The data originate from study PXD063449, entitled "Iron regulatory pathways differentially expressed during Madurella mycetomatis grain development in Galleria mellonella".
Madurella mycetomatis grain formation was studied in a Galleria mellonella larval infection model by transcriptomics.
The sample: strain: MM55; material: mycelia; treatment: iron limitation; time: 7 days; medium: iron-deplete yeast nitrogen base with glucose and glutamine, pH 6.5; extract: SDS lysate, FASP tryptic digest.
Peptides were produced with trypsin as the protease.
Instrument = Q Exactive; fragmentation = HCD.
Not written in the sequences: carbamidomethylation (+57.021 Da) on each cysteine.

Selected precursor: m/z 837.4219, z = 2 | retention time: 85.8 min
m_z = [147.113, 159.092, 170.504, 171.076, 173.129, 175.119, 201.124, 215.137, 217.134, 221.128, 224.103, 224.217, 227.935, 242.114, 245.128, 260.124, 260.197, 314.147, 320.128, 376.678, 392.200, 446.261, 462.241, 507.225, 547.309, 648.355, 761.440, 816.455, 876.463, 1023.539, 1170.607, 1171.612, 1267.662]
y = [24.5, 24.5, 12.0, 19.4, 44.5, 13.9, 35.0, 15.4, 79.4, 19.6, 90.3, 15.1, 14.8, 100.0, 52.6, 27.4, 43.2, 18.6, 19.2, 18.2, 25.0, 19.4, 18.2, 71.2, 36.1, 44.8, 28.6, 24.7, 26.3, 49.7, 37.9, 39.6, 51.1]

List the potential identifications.
1. ASTFPFFDLTTGELK (high, 99%)

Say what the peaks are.
y1 (147.11), y2 (260.20), y4 (446.26), y5 (547.31), y6 (648.36), y7 (761.44), y8 (876.46), y9 (1023.54), y10 (1170.61), y11 (1267.66), b3 (260.12), b3-H2O (242.11), internal LT (215.14), internal FP-CO (217.13), internal FP (245.13), internal FPF (392.20), internal PFFD (507.23), y10 M+1 (1171.61)

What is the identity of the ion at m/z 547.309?
You are looking at y5 at m/z 547.309, which corresponds to the last 5 residues (TGELK), charge 1+.

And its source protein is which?
FAD-dependent urate hydroxylase (MMYC01_200397, A0A175WGQ0), residues 83 to 97.